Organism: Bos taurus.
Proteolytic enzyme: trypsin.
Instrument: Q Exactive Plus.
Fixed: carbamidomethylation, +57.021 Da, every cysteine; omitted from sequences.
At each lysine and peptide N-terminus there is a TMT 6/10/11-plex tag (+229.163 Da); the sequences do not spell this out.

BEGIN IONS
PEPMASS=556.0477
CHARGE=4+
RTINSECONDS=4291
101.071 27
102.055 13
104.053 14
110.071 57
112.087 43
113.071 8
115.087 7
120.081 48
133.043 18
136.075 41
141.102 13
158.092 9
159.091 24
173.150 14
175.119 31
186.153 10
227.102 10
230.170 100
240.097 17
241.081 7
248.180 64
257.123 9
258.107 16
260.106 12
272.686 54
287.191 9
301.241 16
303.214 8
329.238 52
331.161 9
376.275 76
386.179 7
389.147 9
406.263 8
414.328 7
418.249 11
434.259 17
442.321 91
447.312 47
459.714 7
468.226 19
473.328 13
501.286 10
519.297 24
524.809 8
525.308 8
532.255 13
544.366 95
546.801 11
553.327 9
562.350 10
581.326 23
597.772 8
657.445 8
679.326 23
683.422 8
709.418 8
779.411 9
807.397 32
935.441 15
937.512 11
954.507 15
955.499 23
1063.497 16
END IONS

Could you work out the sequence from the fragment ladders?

Precursor at m/z 556.0477 and 4+, hence neutral mass 2220.162 Da.

Stepping through the y ions from the C-terminus, beginning from water plus a proton (19.018):
y1 376.275: +357.257 = K(+229.16)
y2 447.312: +71.037 = A
y3 544.366: +97.054 = P
y4 657.445: +113.079 = L/I
From the last y ion to the whole peptide (MH+): 1563.72 = residues not identified by this step

b series, N-terminal residue first, counted from a proton (1.007):
b2 418.249: +417.242 = a gap that could be G + M, or S + T, after taking off the terminal +229.16
b3 519.297: +101.048 = T
b4 679.326: +160.029 = C(+57.02)
b6 935.441: +256.115 = maybe Q + Q
b7 1063.497: +128.056 = Q

b 1063.497 plus y 657.445 differs from the neutral mass plus two protons by 501.23 = residues not identified by this step

Reading, N- to C-terminus: [417.242]TC[256.115]Q[501.23]LPAK (unresolved stretches are given as masses). L stands for leucine or isoleucine, which have the same mass.

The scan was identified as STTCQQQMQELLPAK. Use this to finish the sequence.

- [TMT6plex]-ST: calculated 417.243, observed 417.242
- QQ: calculated 256.117, observed 256.115
- MQEL: calculated 501.226, observed 501.23
Total: 2220.165 Da calculated, 2220.162 Da from the precursor.

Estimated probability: 99%
Fragment assignments: imm(Q) at 101.071, imm(E) at 102.055, imm(M) at 104.053, imm(C(cam)) at 133.043, intact tag at 230.170, y3++ at 272.686, y1 at 376.275, MQE internal at 389.147, b2 at 418.249, y2 at 447.312, b3-H2O at 501.286, b3 at 519.297, y3 at 544.366, y4 at 657.445, b4 at 679.326, b6 at 935.441, b7 at 1063.497